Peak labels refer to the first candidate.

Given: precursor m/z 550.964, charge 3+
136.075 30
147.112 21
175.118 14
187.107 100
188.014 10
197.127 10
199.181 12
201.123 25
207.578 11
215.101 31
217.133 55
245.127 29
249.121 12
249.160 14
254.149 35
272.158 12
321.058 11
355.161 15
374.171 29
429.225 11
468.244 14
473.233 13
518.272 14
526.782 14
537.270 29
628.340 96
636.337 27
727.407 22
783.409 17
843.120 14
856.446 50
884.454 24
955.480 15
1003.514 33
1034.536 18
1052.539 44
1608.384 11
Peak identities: 147.112 [y1], 187.107 [a2], 201.123 [internal SL], 215.101 [b2], 249.121 [internal TF], 254.149 [internal ASL-H2O], 272.158 [internal ASL], 355.161 [b4-H2O], 468.244 [b5-H2O], 518.272 [y10-NH3^2], 526.782 [y10^2], 537.270 [y5], 636.337 [y6], 783.409 [y7], 884.454 [y8], 955.480 [y9], 1034.536 [y10-H2O], 1052.539 [y10]
Candidate sequences:
- DVASLLPATFVTASMK | confident, 99%
Modifications: none; Formula: C74H123N17O23S; Calculated mass: 1649.8698 Da; Intensity explained: 50%; Bond coverage: 8 of 15; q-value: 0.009; Precursor neutral mass: 1649.870 Da

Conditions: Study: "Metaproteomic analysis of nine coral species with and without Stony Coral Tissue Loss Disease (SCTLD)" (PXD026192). Sample details: organism: Dichocoenia stokesii; material: coral nubbin (tissue with skeleton). The enzyme used for digestion was trypsin. Instrument of acquisition: Orbitrap Fusion Lumos.